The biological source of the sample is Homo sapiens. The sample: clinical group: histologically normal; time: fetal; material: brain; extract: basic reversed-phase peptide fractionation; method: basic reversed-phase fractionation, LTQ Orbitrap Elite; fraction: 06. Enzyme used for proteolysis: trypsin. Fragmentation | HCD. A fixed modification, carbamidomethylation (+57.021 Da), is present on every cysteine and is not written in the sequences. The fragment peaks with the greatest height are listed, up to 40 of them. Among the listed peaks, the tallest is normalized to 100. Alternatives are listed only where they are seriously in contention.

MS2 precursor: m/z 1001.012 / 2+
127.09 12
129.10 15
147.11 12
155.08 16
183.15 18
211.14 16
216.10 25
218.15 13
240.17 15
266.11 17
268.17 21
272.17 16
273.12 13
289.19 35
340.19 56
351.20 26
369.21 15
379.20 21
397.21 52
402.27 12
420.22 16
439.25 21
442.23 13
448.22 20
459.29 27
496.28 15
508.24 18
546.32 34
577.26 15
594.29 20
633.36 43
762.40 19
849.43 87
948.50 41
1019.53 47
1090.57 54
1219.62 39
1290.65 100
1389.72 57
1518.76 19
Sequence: SQGPLEVAEAAVSQ(deam)SSGLAAK
Confidence: near certain
Modified residues: deamidation on Q14; Calculated monoisotopic mass: 2000.0062 Da; Matched intensity: 82%; Precursor neutral mass: 2000.009 Da; Residues whose order the peaks leave open: S1-Q2, P4-L5
Interpreted peaks:
127.09 12 int GP-CO
129.10 15 y1-H2O
147.11 12 y1
155.08 16 int GP
183.15 18 int PL-CO
211.14 16 int PL
216.10 25 b2
218.15 13 y2
240.17 15 ?
266.11 17 ?
268.17 21 int GPL
272.17 16 ?
273.12 13 b3
289.19 35 y3
340.19 56 int PLE
351.20 26 ?
369.21 15 ?
379.20 21 ?
397.21 52 int GPLE
402.27 12 y4
420.22 16 ?
439.25 21 int PLEV
442.23 13 ?
448.22 20 ?
459.29 27 y5
496.28 15 ?
508.24 18 ?
546.32 34 y6
577.26 15 ?
594.29 20 b6-H2O
633.36 43 y7
762.40 19 y8
849.43 87 y9
948.50 41 y10
1019.53 47 y11
1090.57 54 y12
1219.62 39 y13
1290.65 100 y14
1389.72 57 y15
1518.76 19 y16